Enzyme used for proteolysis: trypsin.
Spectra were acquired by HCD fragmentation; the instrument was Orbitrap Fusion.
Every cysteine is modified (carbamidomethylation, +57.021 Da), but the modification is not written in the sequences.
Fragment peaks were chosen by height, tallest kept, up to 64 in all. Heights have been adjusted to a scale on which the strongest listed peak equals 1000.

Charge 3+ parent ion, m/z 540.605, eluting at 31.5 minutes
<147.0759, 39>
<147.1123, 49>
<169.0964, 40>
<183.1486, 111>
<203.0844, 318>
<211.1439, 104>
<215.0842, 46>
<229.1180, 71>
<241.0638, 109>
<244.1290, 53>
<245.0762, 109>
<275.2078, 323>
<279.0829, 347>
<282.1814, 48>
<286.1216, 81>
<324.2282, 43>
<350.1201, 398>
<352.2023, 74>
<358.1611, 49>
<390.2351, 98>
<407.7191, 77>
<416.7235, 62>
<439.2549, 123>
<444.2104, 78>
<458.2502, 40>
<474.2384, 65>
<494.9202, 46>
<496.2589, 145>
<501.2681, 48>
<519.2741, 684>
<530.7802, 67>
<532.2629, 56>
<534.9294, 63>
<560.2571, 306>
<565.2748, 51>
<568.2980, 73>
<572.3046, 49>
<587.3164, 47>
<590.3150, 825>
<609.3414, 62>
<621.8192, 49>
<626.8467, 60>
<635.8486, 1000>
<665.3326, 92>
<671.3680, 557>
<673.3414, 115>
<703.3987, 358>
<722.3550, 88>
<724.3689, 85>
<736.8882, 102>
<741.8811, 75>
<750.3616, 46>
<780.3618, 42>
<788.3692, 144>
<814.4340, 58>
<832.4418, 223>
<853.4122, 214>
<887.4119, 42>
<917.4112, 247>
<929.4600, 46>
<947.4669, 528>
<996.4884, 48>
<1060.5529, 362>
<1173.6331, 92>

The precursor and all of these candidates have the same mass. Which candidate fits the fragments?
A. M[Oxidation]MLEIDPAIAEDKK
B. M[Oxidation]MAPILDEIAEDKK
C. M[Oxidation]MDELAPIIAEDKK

Answer: B, M[Oxidation]MAPILDEIAEDKK. The number of matched b and y ions is 11 for A, 24 for B and 11 for C.

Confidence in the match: highly likely
Fragment ions: 147.1123: y1, 169.0964: internal AP, 183.1486: internal PI-CO, 203.0844: internal MA, 211.1439: internal PI, 215.0842: b2-CH4SO, 229.1180: internal LD, 244.1290: internal DK, 245.0762: internal DE, 275.2078: y2, 279.0829: b2, 282.1814: internal API, 286.1216: b3-CH4SO, 324.2282: internal PIL, 350.1201: b3, 352.2023: y6^2, 358.1611: internal LDE, 390.2351: y3, 407.7191: y7-H2O^2, 416.7235: y7^2, 439.2549: internal PILD, 444.2104: internal AEDK, 474.2384: y8^2, 496.2589: b5-CH4SO, 501.2681: y4-H2O, 519.2741: y4, 530.7802: y9^2, 532.2629: a5, 534.9294: p-NH3^3, 560.2571: b5, 568.2980: internal PILDE, 572.3046: y5-H2O, 587.3164: y10^2, 590.3150: y5, 609.3414: b6-CH4SO, 626.8467: y11-H2O^2, 635.8486: y11^2, 671.3680: y12^2, 673.3414: b6, 703.3987: y6, 724.3689: b7-CH4SO, 736.8882: y13^2, 788.3692: b7, 814.4340: y7-H2O, 832.4418: y7, 853.4122: b8-CH4SO, 917.4112: b8, 929.4600: y8-H2O, 947.4669: y8, 1060.5529: y9, 1173.6331: y10